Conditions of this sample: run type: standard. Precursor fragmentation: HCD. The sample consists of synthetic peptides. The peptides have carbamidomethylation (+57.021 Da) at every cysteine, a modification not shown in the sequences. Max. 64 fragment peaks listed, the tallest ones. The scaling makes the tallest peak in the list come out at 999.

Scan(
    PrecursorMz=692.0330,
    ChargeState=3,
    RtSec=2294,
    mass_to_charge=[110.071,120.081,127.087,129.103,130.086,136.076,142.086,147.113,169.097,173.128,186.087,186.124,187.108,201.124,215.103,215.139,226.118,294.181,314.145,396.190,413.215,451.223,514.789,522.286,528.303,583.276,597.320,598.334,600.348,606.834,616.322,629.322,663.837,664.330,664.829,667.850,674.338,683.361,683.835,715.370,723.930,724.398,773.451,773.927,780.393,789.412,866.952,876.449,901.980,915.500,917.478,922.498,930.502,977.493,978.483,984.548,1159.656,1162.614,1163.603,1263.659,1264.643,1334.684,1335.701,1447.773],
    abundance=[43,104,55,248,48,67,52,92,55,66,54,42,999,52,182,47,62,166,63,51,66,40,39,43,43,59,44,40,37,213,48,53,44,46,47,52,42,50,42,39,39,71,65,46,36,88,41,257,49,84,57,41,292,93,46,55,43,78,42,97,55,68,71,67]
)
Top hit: DVGGAQVLATGKTPGAEIDFK (0.99)
Modifications: none; Molecular formula: C91H148N24O31; Mass error: +1.4 ppm; Explained intensity: 62%; Precursor neutral mass: 2073.077 Da
Identified fragments:
| m/z | ion |
|---|---|
| 120.081 | imm F |
| 129.103 | y1-H2O |
| 130.086 | y1-NH3 |
| 147.113 | y1 |
| 186.087 | internal-GGA |
| 186.124 | internal-GK |
| 187.108 | a2 |
| 215.103 | b2 |
| 226.118 | internal-PGA |
| 294.181 | y2 |
| 314.145 | internal-GGAQ |
| 522.286 | y4 |
| 583.276 | internal-PGAEID |
| 667.850 | y13^2 |
| 724.398 | y14^2 |
| 773.927 | y15^2 |
| 876.449 | y8 |
| 901.980 | y18^2 |
| 930.502 | y19^2 |
| 977.493 | y9 |
| 1162.614 | y11 |
| 1263.659 | y12 |
| 1334.684 | y13 |
| 1335.701 | b15-NH3 |
| 1447.773 | y14 |